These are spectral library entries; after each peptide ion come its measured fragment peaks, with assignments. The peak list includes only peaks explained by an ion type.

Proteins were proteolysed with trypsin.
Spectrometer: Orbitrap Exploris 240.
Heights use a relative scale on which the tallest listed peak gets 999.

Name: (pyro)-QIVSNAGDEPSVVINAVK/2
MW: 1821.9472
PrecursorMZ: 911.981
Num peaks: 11
197.129 221 a2
225.124 358 b2
324.192 542 b3
411.225 195 b4
431.263 233 y4
544.344 309 y5
596.307 740 b6
643.411 223 y6
926.571 999 y9
1227.666 557 y12
1298.697 425 y13
Match probability: 0.99